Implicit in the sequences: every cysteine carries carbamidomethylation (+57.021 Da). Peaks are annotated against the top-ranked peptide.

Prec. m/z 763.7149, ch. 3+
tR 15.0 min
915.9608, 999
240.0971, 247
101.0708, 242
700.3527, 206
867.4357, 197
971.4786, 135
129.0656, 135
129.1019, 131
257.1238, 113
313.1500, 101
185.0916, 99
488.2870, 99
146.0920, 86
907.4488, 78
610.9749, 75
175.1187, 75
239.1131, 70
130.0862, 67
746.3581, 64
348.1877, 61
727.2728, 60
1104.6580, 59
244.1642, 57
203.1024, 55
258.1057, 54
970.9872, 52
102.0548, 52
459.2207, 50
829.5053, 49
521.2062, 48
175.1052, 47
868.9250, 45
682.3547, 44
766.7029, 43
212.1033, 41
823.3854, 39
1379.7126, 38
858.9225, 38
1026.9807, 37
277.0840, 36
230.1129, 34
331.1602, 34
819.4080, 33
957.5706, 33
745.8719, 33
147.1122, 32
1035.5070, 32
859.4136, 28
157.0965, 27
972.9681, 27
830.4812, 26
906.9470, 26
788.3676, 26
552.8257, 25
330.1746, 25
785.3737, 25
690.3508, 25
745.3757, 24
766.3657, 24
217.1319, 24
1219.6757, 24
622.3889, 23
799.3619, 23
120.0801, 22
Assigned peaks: 175.1187 y1 +R, 829.5053 y7, 957.5706 y8 +K, 1104.6580 y9 +F, 552.8257 y9^2, 1219.6757 y10 +D, 1379.7126 y11 +C, 690.3508 y11^2, 867.4357 y14^2 +PEQ, 915.9608 y15^2 +P, 203.1024 b2 +TT, 331.1602 b3 +Q, 459.2207 b4 +Q, 745.3757 y12-H2O^2, 745.8719 y12-NH3^2, 858.9225 y14-NH3^2, 906.9470 y15-H2O^2, 907.4488 y15-NH3^2, 970.9872 y16-H2O^2, 971.4786 y16-NH3^2, 1035.5070 y17-NH3^2, 185.0916 b2-H2O, 313.1500 b3-H2O, 175.1052 a2, 212.1033 TQ-H2O internal, 230.1129 TQ internal, 240.0971 EQ-H2O internal, 257.1238 QQ internal, 258.1057 EQ internal, 727.2728 PPEQCD internal, 101.0708 immonium Q, 102.0548 immonium E, 120.0801 immonium F
Best match: TTQQPPEQCDFKENGLLKR, 99%
Precursor error: +0.4 ppm; Share of listed intensity explained: 65%; Bond coverage: 10 of 18; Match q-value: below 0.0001

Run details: Peptides were generated by digestion with trypsin. Acquisition instrument: Orbitrap Exploris 480.